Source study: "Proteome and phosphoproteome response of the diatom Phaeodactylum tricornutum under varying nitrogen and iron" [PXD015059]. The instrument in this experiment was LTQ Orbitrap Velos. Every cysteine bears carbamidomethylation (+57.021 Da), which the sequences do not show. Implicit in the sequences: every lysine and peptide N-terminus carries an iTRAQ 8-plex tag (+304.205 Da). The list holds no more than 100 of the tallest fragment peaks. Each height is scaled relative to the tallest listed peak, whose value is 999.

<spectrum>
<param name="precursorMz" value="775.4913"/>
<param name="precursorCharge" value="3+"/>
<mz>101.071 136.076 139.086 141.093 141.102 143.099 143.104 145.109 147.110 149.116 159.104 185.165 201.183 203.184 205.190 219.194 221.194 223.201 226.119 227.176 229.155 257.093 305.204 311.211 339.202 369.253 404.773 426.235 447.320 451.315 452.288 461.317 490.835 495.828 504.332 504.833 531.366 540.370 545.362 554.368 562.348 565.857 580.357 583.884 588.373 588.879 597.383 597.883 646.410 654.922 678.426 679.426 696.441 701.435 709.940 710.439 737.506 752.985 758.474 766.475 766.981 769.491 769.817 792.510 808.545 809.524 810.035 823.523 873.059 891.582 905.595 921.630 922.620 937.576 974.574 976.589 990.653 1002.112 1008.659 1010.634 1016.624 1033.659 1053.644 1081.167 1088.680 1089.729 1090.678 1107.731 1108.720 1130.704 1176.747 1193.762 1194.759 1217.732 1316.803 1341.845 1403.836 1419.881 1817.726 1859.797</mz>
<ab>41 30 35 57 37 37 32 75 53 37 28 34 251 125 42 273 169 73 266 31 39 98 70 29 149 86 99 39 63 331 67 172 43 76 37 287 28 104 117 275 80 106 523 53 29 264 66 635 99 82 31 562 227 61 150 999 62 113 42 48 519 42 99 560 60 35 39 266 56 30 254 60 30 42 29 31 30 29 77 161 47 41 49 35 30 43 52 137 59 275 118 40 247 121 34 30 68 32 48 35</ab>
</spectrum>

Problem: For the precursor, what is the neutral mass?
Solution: 2323.452 Da; that is (m/z − 1.00728) times 3.

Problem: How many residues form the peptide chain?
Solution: A total of 13 residues.

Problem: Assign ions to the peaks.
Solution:
imm Q: 101.07
internal PQ: 226.12
internal IL: 227.18
internal PQI: 339.20
b(2)^2: 404.77
internal SPQI: 426.24
y(1): 451.32
internal PQIL: 452.29
b(3)^2: 461.32
b(4)-H2O^2: 495.83
b(4)^2: 504.83
b(5)-H2O^2: 545.36
b(5)^2: 554.37
y(2)-H2O: 562.35
y(7)^2: 565.86
y(2): 580.36
b(6)-H2O^2: 588.88
b(6)^2: 597.88
b(7)^2: 646.41
y(3): 679.43
b(8)-H2O^2: 701.44
b(8)^2: 710.44
b(1): 737.51
b(9)-NH3^2: 758.47
b(9)^2: 766.98
precursor-H2O^3: 769.49
precursor-NH3^3: 769.82
y(4): 792.51
b(2): 808.55
b(10)^2: 823.52
b(11)^2: 873.06
y(5): 905.60
b(3): 921.63
b(3)+i: 922.62
b(12)^2: 937.58
b(4)-H2O: 990.65
b(4): 1008.66
y(6)-NH3: 1016.62
y(6): 1033.66
b(5)-H2O: 1089.73
b(5): 1107.73
b(5)+i: 1108.72
y(7): 1130.70
b(6)-H2O: 1176.75
b(6): 1194.76
y(8): 1217.73
y(9): 1316.80
y(10): 1403.84
b(8): 1419.88

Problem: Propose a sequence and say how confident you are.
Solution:
1. KALSVSPQILVEK (very strong)

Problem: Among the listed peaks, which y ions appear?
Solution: y1, y2, y3, y4, y5, y6, y7, y8, y9 and y10.

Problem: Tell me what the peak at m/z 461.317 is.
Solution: You are looking at b(3)^2 at m/z 461.317, which corresponds to the first 3 residues (KAL), charge 2+.